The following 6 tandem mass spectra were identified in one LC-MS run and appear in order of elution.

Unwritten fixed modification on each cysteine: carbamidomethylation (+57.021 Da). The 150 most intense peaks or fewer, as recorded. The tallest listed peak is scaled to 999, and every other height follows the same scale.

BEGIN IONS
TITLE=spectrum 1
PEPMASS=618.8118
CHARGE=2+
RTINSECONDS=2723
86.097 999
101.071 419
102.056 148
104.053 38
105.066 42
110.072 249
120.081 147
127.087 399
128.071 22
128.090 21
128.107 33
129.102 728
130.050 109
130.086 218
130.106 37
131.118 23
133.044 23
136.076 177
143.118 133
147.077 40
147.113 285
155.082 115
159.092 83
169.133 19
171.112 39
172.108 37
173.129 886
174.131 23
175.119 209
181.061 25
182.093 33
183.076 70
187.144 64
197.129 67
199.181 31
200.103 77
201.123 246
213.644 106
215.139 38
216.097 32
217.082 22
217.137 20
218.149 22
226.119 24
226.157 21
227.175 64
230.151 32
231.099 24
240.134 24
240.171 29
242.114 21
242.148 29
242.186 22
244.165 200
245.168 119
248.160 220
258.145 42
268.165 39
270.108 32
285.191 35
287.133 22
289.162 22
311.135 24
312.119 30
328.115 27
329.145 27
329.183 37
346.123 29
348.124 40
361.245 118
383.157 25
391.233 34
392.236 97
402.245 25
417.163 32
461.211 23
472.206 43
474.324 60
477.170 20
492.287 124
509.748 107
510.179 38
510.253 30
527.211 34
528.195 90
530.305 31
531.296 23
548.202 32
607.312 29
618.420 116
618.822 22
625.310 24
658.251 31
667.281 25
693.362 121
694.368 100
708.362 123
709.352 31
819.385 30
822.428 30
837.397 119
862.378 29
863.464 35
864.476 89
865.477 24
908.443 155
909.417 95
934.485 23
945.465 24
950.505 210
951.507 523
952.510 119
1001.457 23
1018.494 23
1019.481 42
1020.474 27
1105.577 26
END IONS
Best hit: SLQAETDMITK, secure
Calculated mass: 1235.6068 Da | Backbone bonds with an ion: 9 of 10 | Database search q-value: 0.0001
Ion assignments: imm. L/I at 86.097, a2 at 173.129, y1-H2O at 129.102, imm. Q at 101.071, y1 at 147.113, b2 at 201.123, y2 at 248.160, y1-NH3 at 130.086, y8 at 908.443, imm. E at 102.056, y4 at 492.287, y6 at 708.362, y7 at 837.397, y3 at 361.245, y9-H2O++ at 509.748, y9-NH3 at 1019.481, int(TDM) at 348.124, imm. M at 104.053, b3 at 329.183, y1-H2O iso1 at 130.106, y2-H2O at 230.151, int(AETD) at 417.163, y9-H2O++ iso1 at 510.253, y7-H2O at 819.385, int(ETD) at 346.123, y5 at 607.312, int(ETD-H2O) at 328.115, int(QAE) at 329.145, int(QAE-H2O) at 311.135, y9-H2O at 1018.494, a2 iso1 at 174.131

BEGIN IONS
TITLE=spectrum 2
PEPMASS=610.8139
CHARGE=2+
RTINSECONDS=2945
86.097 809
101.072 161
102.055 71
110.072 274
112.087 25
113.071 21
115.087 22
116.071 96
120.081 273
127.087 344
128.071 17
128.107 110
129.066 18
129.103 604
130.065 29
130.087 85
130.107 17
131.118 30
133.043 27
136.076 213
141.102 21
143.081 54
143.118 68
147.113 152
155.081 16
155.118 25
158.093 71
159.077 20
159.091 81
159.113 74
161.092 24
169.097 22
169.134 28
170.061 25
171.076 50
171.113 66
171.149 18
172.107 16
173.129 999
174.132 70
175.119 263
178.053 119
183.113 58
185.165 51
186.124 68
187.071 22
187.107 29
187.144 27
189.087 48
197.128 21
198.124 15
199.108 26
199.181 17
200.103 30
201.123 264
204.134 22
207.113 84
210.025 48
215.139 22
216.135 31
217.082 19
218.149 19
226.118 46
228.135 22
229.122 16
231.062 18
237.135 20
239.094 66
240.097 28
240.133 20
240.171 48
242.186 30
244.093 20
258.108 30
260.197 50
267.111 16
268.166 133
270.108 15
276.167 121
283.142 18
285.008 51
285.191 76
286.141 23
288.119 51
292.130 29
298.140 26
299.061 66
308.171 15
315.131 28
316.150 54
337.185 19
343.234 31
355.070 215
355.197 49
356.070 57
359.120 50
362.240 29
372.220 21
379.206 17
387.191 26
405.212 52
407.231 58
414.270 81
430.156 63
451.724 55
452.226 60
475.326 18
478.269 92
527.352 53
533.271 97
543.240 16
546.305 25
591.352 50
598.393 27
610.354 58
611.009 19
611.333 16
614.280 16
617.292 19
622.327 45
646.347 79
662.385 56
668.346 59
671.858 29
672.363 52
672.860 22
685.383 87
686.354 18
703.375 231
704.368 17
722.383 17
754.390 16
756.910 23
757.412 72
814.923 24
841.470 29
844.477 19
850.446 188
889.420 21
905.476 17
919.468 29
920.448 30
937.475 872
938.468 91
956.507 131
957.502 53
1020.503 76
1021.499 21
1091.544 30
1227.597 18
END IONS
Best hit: TVDDQALAM(+15.99)LK, secure
Calculated mass: 1219.6118 Da | Backbone bonds with an ion: 8 of 10 | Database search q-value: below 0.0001
Ion assignments: a2 at 173.129, imm. L/I at 86.097, y1-H2O at 129.103, b2 at 201.123, imm. Q at 101.072, y1 at 147.113, y9-CH4SO at 956.507, y4 at 478.269, y1-NH3 at 130.087, y4-CH4SO at 414.270, y9 at 1020.503, a2 iso1 at 174.132, int(DDQA) at 430.156, y3 at 407.231, b2-H2O at 183.113, y6 at 662.385, b3 at 316.150, y5-CH4SO at 527.352, y9-CH4SO iso1 at 957.502, int(DDQ) at 359.120, y2 at 260.197, y5 at 591.352, y3-CH4SO at 343.234, y2-H2O at 242.186, int(DQA) at 315.131, y6-CH4SO at 598.393, b3-H2O at 298.140, y9 iso1 at 1021.499, y8 at 905.476, y1-H2O iso1 at 130.107

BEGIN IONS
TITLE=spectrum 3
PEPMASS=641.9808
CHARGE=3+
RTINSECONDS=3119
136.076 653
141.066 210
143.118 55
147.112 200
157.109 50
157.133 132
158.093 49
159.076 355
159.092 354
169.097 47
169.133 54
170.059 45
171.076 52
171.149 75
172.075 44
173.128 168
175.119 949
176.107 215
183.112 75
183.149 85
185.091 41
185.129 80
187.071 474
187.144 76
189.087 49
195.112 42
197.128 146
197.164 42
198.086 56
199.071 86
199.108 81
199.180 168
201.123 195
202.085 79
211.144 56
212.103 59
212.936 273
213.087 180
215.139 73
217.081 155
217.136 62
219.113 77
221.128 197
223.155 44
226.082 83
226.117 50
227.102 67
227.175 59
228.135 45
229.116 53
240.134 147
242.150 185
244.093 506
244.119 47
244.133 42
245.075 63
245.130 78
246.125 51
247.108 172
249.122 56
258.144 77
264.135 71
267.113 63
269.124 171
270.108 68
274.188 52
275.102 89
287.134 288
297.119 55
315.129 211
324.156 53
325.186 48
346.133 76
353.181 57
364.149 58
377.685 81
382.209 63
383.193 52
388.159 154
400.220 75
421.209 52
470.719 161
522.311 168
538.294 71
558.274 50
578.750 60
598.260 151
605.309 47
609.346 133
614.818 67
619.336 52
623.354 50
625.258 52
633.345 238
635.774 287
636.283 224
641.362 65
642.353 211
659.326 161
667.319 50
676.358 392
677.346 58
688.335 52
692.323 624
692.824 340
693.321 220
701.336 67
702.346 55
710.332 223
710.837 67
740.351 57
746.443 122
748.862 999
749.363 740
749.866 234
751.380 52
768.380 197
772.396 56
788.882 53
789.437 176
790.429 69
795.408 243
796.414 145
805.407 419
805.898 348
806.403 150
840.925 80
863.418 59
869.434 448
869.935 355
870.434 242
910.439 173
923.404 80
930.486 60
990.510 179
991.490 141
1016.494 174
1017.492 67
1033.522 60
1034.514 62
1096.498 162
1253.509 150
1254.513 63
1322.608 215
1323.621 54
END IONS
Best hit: GEGAILLNSEGERYMER, secure
Calculated mass: 1922.9156 Da | Backbone bonds with an ion: 11 of 16 | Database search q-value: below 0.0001
Ion assignments: y12++ at 748.862, y1 at 175.119, y12++ iso1 at 749.363, imm. Y at 136.076, y11++ at 692.323, b3 at 244.093, b2 at 187.071, y15++ at 869.434, y13++ at 805.407, y15++ iso1 at 869.935, a2 at 159.076, y11++ iso1 at 692.824, y2-NH3 at 287.134, y10++ at 635.774, y15++ iso2 at 870.434, y12++ iso2 at 749.866, y11++ iso2 at 693.321, b4 at 315.129, int(GAI) at 242.150, int(IL-CO) at 199.180, y7++ at 470.719, int(SE) at 217.081, y4 at 598.260, y10-NH3 at 1253.509, int(AI-CO) at 157.133, int(SE-H2O) at 199.071, b3-H2O at 226.082, y5++ at 377.685, int(AI) at 185.129, y7-NH3 at 923.404, y14++ at 840.925, y10-NH3 iso1 at 1254.513, y9++ at 578.750, int(IL) at 227.175, y12-NH3++ at 740.351, b4-H2O at 297.119, y1-H2O at 157.109, y1-NH3 at 158.093, int(SE-CO) at 189.087, int(LN) at 228.135
Another precursor seems to contribute: QYGGPPPEWDGESPLHR [z=3] - y4 at 522.311, y5 at 609.346, y7 at 795.408, y8 at 910.439, y11 at 1322.608

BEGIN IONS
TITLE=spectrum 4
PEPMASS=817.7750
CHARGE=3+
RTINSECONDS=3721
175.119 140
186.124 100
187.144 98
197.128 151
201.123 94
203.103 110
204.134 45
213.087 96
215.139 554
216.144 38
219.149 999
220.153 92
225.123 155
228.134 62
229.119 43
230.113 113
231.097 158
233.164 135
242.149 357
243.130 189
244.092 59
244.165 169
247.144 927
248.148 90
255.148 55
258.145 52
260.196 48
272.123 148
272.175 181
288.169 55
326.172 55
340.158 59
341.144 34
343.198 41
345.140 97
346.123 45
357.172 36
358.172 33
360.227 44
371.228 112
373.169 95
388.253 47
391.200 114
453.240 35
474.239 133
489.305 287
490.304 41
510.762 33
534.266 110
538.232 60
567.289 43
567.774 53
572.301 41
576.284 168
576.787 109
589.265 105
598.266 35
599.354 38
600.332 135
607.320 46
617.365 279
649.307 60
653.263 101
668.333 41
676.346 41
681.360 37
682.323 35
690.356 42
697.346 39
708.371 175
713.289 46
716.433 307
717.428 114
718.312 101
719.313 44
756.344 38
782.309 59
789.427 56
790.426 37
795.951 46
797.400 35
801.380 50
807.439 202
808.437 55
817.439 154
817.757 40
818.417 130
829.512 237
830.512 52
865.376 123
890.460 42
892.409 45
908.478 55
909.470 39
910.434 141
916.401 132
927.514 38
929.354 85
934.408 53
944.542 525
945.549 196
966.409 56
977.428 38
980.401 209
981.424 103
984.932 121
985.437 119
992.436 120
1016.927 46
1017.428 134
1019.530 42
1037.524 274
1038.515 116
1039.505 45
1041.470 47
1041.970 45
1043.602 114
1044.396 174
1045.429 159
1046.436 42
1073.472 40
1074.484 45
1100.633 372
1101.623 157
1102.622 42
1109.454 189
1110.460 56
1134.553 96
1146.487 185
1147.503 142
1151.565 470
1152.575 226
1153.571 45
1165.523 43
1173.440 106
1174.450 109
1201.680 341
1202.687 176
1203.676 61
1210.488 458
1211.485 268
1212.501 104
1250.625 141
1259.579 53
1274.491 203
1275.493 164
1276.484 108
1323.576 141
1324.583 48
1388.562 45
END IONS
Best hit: LQVEHTVTENVTGVDLVQTQIK, secure
Calculated mass: 2450.3017 Da | Backbone bonds with an ion: 17 of 21 | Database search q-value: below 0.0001
Ion assignments: y8 at 944.542, b10 at 1151.565, y10 at 1100.633, b2 at 242.149, y11 at 1201.680, y6 at 716.433, y4 at 489.305, y5 at 617.365, b9 at 1037.524, y7 at 829.512, b10 iso1 at 1152.575, b7 at 807.439, y8 iso1 at 945.549, y11 iso1 at 1202.687, b6 at 708.371, b10++ at 576.284, b2-NH3 at 225.123, int(GVD) at 272.123, b11 at 1250.625, y5-NH3 at 600.332, y9 at 1043.602, y3-NH3 at 371.228, b10++ iso1 at 576.787, int(TEN) at 345.140, b10-NH3 at 1134.553, int(TGVD) at 373.169, int(QTQ-H2O) at 340.158, b7-H2O at 789.427, b7 iso1 at 808.437, b8 at 908.478, b10-NH3++ at 567.774, y7 iso1 at 830.512, int(VTG) at 258.145, y2 at 260.196, y3 at 388.253, b5 at 607.320, b10 iso2 at 1153.571, b10-H2O++ at 567.289, b9-H2O at 1019.530, b6-H2O at 690.356, b8-H2O at 890.460, y4 iso1 at 490.304, b12++ at 676.346, int(TQI) at 343.198, y8-NH3 at 927.514, y5-H2O at 599.354, b7-H2O iso1 at 790.426, b4-NH3 at 453.240, int(QTQ) at 358.172, b9-NH3++ at 510.762

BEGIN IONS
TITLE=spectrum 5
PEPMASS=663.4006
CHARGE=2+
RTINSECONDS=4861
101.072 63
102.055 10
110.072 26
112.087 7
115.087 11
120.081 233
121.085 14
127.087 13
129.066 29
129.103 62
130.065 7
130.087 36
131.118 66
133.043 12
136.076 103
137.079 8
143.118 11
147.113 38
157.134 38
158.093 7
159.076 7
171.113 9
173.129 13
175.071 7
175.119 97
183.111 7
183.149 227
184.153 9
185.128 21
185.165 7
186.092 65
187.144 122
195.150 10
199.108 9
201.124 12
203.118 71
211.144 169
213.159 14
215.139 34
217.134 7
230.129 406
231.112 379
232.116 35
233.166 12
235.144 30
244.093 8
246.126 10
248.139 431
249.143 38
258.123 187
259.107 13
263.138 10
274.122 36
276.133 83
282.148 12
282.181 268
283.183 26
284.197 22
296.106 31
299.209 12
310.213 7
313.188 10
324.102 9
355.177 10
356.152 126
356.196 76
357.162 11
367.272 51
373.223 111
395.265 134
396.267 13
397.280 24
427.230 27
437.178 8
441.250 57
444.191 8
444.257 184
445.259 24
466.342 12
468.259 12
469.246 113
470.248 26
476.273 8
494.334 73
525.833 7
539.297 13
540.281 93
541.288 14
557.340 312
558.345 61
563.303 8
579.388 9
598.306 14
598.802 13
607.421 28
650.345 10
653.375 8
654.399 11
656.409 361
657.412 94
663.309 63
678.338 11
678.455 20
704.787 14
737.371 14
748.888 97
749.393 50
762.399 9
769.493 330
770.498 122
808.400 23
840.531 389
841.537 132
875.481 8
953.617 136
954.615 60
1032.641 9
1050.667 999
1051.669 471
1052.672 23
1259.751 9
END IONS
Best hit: QFPLALVLAPTR, secure
Calculated mass: 1324.7867 Da | Backbone bonds with an ion: 9 of 11 | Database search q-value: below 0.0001
Ion assignments: y10 at 1050.667, y10 iso1 at 1051.669, a2 at 248.139, y8 at 840.531, y6 at 656.409, y7 at 769.493, y5 at 557.340, int(PLA) at 282.181, imm. F at 120.081, int(PL-CO) at 183.149, b2-H2O at 258.123, y4 at 444.257, int(PL) at 211.144, y9 at 953.617, int(PLAL) at 395.265, y8 iso1 at 841.537, y7 iso1 at 770.498, b4-NH3 at 469.246, y3 at 373.223, y1 at 175.119, y6 iso1 at 657.412, b5-NH3 at 540.281, b2 at 276.133, y3-NH3 at 356.196, int(PLALV) at 494.334, a1 at 101.072, y5 iso1 at 558.345, y9 iso1 at 954.615, a2 iso1 at 249.143, int(LA-CO) at 157.134, int(PLALVL) at 607.421, y4-NH3 at 427.230, int(PLA) iso1 at 283.183, b4-NH3 iso1 at 470.248, y4 iso1 at 445.259, int(LALV) at 397.280, y10 iso2 at 1052.672, int(ALV) at 284.197, int(LA) at 185.128, int(LV) at 213.159, b5-NH3 iso1 at 541.288, imm. F iso1 at 121.085, b2-NH3 at 259.107, int(PLAL) iso1 at 396.267, b5-H2O at 539.297, b4-H2O at 468.259, parent-H2O++ at 654.399, b3-H2O at 355.177, int(PT) at 199.108, int(PL-CO) iso1 at 184.153, int(PT-CO) at 171.113, imm. R-NH3 at 112.087, int(LV-CO) at 185.165, y1-NH3 at 158.093, y10++ at 525.833

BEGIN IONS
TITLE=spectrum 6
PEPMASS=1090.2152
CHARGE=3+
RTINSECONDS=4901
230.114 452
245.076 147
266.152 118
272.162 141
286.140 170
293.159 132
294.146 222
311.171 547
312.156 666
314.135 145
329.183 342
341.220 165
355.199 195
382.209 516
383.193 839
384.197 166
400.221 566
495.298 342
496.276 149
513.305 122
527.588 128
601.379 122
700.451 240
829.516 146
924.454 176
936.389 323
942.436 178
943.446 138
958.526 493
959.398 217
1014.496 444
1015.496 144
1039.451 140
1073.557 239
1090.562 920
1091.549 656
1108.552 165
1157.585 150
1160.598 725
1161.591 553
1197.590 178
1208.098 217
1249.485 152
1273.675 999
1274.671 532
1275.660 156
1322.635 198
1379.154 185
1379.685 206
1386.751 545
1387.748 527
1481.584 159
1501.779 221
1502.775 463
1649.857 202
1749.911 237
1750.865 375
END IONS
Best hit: QTVAILNDTGIDYDTFDILSDEEVRQGLK, secure
Calculated mass: 3267.6147 Da | Backbone bonds with an ion: 14 of 28 | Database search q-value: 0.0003
Ion assignments: y11 at 1273.675, b4-NH3 at 383.193, y10 at 1160.598, b3-NH3 at 312.156, b4 at 400.221, y10 iso1 at 1161.591, b3-H2O at 311.171, y12 at 1386.751, y11 iso1 at 1274.671, y12 iso1 at 1387.748, b4-H2O at 382.209, y8 at 958.526, b2 at 230.114, y17++ at 1014.496, b5-H2O at 495.298, b3 at 329.183, y6 at 700.451, y9 at 1073.557, y15 at 1749.911, y13 at 1501.779, y16-NH3++ at 924.454, int(GID) at 286.140, b4-NH3 iso1 at 384.197, int(ILN) at 341.220, b5-NH3 at 496.276, int(DE) at 245.076, int(TVA) at 272.162, y5 at 601.379, b5 at 513.305

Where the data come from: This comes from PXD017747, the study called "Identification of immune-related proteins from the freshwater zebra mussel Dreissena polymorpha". The biological source of the sample is Dreissena polymorpha. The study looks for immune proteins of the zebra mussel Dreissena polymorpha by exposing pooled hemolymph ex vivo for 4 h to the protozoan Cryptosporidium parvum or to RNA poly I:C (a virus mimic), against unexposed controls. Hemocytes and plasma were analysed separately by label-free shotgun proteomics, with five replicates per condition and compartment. Digestion of the proteins employed trypsin. The instrument used was Q Exactive HF.